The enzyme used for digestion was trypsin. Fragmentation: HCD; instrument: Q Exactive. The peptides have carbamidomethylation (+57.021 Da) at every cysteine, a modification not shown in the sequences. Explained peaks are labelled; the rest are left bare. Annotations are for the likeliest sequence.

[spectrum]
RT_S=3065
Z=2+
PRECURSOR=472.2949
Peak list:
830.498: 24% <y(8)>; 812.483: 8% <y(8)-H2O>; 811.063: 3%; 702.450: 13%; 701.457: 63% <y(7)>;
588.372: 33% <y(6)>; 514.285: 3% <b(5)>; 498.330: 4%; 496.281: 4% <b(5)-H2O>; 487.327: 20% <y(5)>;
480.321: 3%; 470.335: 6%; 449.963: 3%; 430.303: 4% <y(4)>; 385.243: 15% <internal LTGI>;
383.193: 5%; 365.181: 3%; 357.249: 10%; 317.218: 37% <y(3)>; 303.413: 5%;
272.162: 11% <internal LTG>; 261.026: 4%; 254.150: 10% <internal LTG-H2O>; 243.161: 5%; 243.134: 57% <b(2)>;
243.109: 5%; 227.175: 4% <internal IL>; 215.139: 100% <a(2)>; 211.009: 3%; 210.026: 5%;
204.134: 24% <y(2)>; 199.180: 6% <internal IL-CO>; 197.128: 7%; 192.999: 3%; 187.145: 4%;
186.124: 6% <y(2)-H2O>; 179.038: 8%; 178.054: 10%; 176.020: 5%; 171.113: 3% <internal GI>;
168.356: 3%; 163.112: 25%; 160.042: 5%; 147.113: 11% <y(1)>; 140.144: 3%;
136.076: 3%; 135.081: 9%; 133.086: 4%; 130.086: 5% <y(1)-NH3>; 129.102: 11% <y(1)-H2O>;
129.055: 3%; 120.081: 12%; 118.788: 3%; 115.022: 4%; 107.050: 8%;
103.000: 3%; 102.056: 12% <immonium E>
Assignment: LELTGILGK
Reliability: very strong
Molecular formula: C43H78N10O13; Theoretical neutral mass: 942.5750 Da; Mass error: +0.3 ppm; Backbone bonds with an ion: 8 of 8; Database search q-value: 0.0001